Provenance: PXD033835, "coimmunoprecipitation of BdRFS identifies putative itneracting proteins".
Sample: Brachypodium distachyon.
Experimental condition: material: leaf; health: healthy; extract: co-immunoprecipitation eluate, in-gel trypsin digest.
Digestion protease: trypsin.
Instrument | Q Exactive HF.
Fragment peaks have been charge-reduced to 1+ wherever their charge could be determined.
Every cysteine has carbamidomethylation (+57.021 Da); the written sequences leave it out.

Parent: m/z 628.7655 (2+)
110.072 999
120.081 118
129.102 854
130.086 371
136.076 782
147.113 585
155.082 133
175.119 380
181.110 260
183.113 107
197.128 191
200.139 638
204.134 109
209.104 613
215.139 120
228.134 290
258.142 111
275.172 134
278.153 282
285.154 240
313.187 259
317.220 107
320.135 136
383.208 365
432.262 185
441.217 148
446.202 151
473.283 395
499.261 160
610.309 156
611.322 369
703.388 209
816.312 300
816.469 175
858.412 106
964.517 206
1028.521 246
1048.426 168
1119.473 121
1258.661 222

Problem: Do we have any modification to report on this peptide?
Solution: None.

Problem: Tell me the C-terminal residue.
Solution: That is lysine (K).

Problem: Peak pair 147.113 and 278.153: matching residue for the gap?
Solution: A residue mass of 131.040, that of methionine (M), matches the observed gap of 131.040.

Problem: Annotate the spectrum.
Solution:
imm(H) 110.072
imm(F) 120.081
y1-H2O 129.102
y1-NH3 130.086
imm(Y) 136.076
y1 147.113
a2 181.110
b2 209.104
y2 278.153
b3-H2O 320.135
y3 441.217
b7 816.312
y8 1048.426
y9 1119.473

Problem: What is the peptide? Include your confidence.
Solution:
* HAETFDDYMK [99%]